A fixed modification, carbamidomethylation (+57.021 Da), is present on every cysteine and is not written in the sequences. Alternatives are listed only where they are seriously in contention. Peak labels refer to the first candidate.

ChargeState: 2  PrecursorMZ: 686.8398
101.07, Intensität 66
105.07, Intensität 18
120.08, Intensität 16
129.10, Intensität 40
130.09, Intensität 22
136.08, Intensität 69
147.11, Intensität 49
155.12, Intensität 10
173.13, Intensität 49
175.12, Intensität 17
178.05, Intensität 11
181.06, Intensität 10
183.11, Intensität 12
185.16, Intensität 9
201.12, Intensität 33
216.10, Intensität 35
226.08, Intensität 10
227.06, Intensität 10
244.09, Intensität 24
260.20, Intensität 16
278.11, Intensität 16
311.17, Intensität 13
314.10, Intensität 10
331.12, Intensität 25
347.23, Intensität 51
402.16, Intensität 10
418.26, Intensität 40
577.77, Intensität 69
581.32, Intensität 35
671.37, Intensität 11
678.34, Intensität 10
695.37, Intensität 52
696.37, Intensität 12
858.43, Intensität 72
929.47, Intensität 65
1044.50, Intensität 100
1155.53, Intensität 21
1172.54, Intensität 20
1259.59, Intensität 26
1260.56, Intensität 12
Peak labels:
147.11: y1 +K
260.20: y2 +L
347.23: y3 +S
418.26: y4 +A
581.32: y5 +Y
695.37: y6 +N
858.43: y7 +Y
929.47: y8 +A
1044.50: y9 +D
1172.54: y10 +Q
1259.59: y11 +S
201.12: b2 +LS
129.10: y1-H2O
130.09: y1-NH3
1155.53: y10-NH3
577.77: y10-H2O^2+
183.11: b2-H2O
311.17: b3-H2O
173.13: a2
216.10: int(SQ)
244.09: int(QD)
278.11: int(YN)
331.12: int(SQD)
402.16: int(SQDA)
101.07: Imm-Q
136.08: Imm-Y
Peptide call: LSQDAYNYASLK - 0.99
Mods: none | Theoretical neutral mass: 1371.6670 Da | Error: -1.5 ppm | Intensity explained: 86% | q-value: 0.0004 | From protein: Uncharacterized protein (DDB_G0291175, Q54F09) | Protein positions: 74-85 | Organism: Dictyostelium discoideum | Stretches of unproven order: none

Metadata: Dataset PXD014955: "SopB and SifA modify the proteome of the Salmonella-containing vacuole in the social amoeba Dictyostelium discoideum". Species in the dataset: Dictyostelium discoideum and Salmonella enterica subsp. enterica serovar Typhimurium str. 14028S. Recorded for this sample: fraction: gel slice 3. The proteins underwent trypsin digestion. These are HCD spectra acquired on Q Exactive.